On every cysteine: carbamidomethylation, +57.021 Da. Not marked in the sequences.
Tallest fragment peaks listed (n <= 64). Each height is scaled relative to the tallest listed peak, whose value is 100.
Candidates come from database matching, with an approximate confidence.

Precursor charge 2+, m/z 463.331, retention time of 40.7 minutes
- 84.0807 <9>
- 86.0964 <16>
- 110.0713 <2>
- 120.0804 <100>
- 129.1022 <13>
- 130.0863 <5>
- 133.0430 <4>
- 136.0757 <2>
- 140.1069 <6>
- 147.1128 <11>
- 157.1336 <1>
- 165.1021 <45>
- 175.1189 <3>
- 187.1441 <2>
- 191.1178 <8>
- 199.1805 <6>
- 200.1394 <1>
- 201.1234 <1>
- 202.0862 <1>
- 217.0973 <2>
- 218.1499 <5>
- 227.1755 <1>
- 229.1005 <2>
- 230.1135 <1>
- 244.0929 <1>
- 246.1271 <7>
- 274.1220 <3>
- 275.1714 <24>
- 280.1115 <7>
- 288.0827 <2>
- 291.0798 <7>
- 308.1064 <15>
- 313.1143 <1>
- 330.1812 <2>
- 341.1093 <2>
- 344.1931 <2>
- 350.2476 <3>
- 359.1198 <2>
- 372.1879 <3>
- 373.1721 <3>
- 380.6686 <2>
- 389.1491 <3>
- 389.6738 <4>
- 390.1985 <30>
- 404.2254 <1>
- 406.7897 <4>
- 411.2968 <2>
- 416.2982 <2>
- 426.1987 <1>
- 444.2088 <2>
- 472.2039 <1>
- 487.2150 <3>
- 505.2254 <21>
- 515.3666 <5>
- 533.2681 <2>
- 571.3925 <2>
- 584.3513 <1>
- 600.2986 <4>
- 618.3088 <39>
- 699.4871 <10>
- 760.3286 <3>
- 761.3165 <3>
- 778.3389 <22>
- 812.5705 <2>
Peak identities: 84.0807 (immonium K-NH3), 86.0964 (immonium L/I), 129.1022 (y1-H2O), 130.0863 (y1-NH3), 147.1128 (y1), 199.1805 (a2), 227.1755 (b2), 350.2476 (y5^2), 406.7897 (y6^2), 411.2968 (b3), 416.2982 (y3), 515.3666 (y4), 699.4871 (y5), 812.5705 (y6)
Peptide: ILK[+56.0262]VIRK
ID confidence: speculative
Other contenders: LLK[+56.0262]VIRK [speculative]
Leucine and isoleucine cannot be told apart here.
Neutral mass: 924.647 Da

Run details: The study's record names Escherichia coli and Homo sapiens. Recorded for this sample: strain: A549; material: cells; treatment: no fixation; dose: 1 mM labeling reagent; time: 30 min labeling; medium: Ham's F-12K with 10% FBS. Protein cleavage by trypsin. MS2 spectra: HCD, acquired on Orbitrap Eclipse.